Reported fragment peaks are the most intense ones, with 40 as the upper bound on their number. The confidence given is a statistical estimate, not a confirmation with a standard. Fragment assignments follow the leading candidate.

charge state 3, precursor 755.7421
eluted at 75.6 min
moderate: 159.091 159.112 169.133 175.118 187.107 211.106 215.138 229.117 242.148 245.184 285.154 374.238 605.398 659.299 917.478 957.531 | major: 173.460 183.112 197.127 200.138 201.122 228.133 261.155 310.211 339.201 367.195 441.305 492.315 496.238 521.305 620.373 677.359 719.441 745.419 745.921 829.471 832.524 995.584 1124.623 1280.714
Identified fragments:
159.112	a2
187.107	b2
829.471	y9
957.531	y10
1124.623	y12-17
Peptide: SVNPDEAVAIGAAIQGGILAGDVK 0.60
Neutral mass: 2264.204 Da

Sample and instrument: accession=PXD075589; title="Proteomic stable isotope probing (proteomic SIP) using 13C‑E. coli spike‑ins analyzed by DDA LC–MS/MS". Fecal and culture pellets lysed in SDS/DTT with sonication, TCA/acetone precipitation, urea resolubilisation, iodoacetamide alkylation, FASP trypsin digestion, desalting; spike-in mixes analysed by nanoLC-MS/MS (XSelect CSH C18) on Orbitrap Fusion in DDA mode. Sample details: organism: mouse gut microbiome with Escherichia coli spike-in; material: feces peptides spiked with E. coli peptides; treatment: 13C-labeled E. coli peptide spike-in; dose: 50 atom% 13C. Digestion was done with trypsin. Fragmentation by HCD; spectra measured on Orbitrap Fusion.